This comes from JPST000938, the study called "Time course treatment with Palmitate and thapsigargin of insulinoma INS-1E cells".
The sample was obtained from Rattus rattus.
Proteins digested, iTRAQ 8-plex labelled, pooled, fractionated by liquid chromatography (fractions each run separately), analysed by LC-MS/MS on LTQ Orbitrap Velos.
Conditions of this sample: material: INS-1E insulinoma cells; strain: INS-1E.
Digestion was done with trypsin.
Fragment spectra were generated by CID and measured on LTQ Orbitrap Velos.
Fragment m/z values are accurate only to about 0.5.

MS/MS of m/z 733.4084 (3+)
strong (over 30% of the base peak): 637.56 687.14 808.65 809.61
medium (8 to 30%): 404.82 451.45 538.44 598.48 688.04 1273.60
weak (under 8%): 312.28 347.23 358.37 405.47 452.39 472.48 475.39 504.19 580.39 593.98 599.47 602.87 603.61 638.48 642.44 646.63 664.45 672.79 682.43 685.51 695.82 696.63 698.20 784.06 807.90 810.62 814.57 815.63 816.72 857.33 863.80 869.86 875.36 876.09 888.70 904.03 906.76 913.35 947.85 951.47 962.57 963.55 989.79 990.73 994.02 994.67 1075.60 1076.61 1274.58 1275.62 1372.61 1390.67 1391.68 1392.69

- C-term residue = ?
  Residue: lysine (K).

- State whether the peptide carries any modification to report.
  Yes. Modification list: an iTRAQ 8-plex tag on the N-terminus, oxidation on M1 and an iTRAQ 8-plex tag on K13.

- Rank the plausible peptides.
  #1 (itraq8)-M(ox)FESFIESVPLFK(itraq8) (prob. 0.99)

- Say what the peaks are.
  m/z 451.45: y1
m/z 598.48: y2
m/z 808.65: y4
m/z 404.82: y4^2
m/z 994.67: y6
m/z 962.57: b5
m/z 1075.60: b6
m/z 538.44: b6^2
m/z 602.87: b7^2
m/z 646.63: b8^2
m/z 1390.67: b9
m/z 1273.60: b8-H2O
m/z 637.56: b8-H2O^2
m/z 687.14: b9-H2O^2
m/z 809.61: y4 M+1
m/z 963.55: b5 M+1
m/z 1076.61: b6 M+1
m/z 1274.58: b8-H2O M+1
m/z 1391.68: b9 M+1

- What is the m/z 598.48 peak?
  That peak, m/z 598.48, is y2: the last 2 residues (FK), charge 1+.

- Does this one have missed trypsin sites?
  None.